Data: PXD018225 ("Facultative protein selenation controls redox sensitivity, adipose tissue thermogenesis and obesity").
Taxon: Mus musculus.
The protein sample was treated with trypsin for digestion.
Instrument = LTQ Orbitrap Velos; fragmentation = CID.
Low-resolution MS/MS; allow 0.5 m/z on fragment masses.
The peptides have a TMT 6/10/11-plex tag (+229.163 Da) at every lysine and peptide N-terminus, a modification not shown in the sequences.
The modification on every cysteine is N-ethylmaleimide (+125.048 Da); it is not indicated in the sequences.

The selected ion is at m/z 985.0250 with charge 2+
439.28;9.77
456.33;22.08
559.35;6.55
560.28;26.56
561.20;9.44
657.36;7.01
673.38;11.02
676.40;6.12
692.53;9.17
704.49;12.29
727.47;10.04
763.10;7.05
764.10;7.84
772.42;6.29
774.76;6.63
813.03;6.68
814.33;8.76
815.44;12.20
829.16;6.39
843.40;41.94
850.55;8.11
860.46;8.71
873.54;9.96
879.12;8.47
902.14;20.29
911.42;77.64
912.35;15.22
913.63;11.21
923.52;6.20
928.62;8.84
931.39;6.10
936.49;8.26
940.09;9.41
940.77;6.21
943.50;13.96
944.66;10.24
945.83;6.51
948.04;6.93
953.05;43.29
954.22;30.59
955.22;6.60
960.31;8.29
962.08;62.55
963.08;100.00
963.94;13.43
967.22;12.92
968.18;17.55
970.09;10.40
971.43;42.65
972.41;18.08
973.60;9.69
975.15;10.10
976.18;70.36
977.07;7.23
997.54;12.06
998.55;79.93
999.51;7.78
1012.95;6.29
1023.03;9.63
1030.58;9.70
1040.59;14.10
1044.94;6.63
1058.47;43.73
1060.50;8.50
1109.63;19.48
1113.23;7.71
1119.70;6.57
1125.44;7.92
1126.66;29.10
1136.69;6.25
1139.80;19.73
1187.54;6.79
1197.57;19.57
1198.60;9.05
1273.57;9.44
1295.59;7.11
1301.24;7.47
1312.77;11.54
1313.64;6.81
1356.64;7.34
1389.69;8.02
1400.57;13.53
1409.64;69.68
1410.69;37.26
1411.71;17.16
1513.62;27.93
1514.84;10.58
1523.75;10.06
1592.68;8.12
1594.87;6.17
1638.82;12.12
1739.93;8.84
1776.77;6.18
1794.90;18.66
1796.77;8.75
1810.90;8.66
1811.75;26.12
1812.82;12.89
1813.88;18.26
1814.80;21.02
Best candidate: TS[Formyl]NPWQSPSGTLPALR, probability 85%
Modified residues: formylation on S2
From protein: Metaxin-1 (Mtx1, P47802)
Species: Mus musculus
Observed mass: 1968.035 Da
Order taken from the database: G10-T11, P13-L15
Ion assignments: 439.28 = y4-NH3, 456.33 = y4, 560.28 = b3, 561.20 = b3+i, 657.36 = b4, 727.47 = y7, 814.33 = y8, 815.44 = a5, 843.40 = b5, 911.42 = y9, 912.35 = y9+i, 943.50 = a6, 971.43 = b6, 972.41 = b6+i, 976.18 = precursor-H2O^2, 998.55 = y10, 999.51 = y10+i, 1030.58 = a7, 1058.47 = b7, 1126.66 = y11, 1295.59 = y12-NH3, 1312.77 = y12, 1313.64 = y12+i, 1400.57 = b11, 1409.64 = y13, 1410.69 = y13+i, 1513.62 = b12, 1523.75 = y14, 1592.68 = b13-H2O, 1638.82 = y15, 1776.77 = b15-H2O, 1794.90 = b15